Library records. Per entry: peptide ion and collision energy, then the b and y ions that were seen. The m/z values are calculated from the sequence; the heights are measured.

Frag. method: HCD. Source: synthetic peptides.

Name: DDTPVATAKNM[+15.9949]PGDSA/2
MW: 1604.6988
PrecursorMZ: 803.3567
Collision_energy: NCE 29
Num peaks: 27
177.087 7 y2
231.061 27 b2
292.114 2 y3
332.109 26 b3
429.162 11 b4
446.188 100 y5
507.249 1 b10^2
528.230 17 b5
580.766 2 b11^2
593.224 4 y6
599.267 13 b6
629.293 13 b12^2
637.806 71 y13^2
688.330 8 y14^2
700.315 7 b7
707.266 5 y7
758.833 2 b15^2
771.352 14 b8
835.361 22 y8
906.399 34 y9
1007.446 47 y10
1013.490 5 b10
1078.483 56 y11
1160.525 17 b11
1177.552 10 y12
1257.578 1 b12
1274.604 13 y13

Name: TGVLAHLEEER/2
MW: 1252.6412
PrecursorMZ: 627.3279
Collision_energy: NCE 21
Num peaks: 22
159.076 4 b2
175.119 18 y1
258.145 48 b3
304.162 63 y2
371.229 23 b4
406.698 13 y6^2
433.204 13 y3
442.217 13 y7^2
442.266 34 b5
498.759 89 y8^2
548.293 33 y9^2
562.247 30 y4
576.804 13 y10^2
579.325 27 b6
675.331 39 y5
692.409 27 b7
812.390 100 y6
821.452 13 b8
883.427 71 y7
950.494 62 b9
996.511 29 y8
1079.537 15 b10

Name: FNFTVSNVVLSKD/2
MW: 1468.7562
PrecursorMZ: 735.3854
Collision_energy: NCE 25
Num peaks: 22
262.119 100 b2
349.172 46 y3
409.187 26 b3
462.256 41 y4
510.235 15 b4
561.324 24 y5
604.830 9 y11^2
609.303 8 b5
660.393 5 y6
661.851 2 y12^2
668.867 1 b12^2
696.335 1 b6
774.436 11 y7
810.378 1 b7
861.468 70 y8
909.446 7 b8
960.536 43 y9
1008.515 6 b9
1061.584 54 y10
1121.599 5 b10
1208.652 47 y11
1322.695 4 y12

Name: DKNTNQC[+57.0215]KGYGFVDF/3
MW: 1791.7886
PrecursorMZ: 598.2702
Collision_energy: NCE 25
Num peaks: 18
166.086 78 y1
244.129 4 b2
281.113 63 y2
287.135 3 b5^2
351.164 2 b6^2
358.172 3 b3
380.182 2 y3
459.220 4 b4
573.263 4 b5
605.269 4 b10^2
633.780 10 b11^2
701.321 6 b6
707.314 37 b12^2
756.849 42 b13^2
814.362 100 b14^2
861.352 2 b7
989.447 3 b8
1209.532 2 b10

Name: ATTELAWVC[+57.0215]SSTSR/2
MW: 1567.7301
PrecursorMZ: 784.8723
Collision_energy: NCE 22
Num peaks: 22
173.092 4 b2
175.119 1 y1
262.151 5 y2
363.199 6 y3
403.182 16 b4
450.231 8 y4
516.266 18 b5
537.263 15 y5
583.785 2 y10^2
587.304 31 b6
648.306 2 y11^2
697.293 63 y6
698.830 7 y12^2
773.383 20 b7
796.362 67 y7
872.451 17 b8
982.441 100 y8
1032.482 6 b9
1053.478 74 y9
1166.562 21 y10
1295.605 7 y11
1396.653 2 y12

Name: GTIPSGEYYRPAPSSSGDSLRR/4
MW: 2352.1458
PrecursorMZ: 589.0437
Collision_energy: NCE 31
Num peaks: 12
159.076 1 b2
175.119 2 y1
266.172 4 y4^2
571.289 2 y15^3
615.315 2 y12^2
633.310 7 y17^3
662.321 16 y18^3
694.672 100 y19^3
695.344 57 b13^2
732.366 2 y20^3
949.461 1 y17^2
992.977 1 y18^2

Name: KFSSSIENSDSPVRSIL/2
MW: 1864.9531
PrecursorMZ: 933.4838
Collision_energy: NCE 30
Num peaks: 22
132.102 9 y1
276.171 33 b2
363.203 16 b3
450.235 10 b4
488.319 12 y4
537.267 10 b5
650.351 28 b6
684.440 23 y6
767.878 16 b14^2
771.472 100 y7
779.393 17 b7
811.394 20 b15^2
867.936 71 b16^2
886.499 13 y8
973.531 26 y9
1087.574 48 y10
1095.495 43 b10
1216.617 57 y11
1329.701 16 y12
1416.733 14 y13
1503.765 9 y14
1590.797 16 y15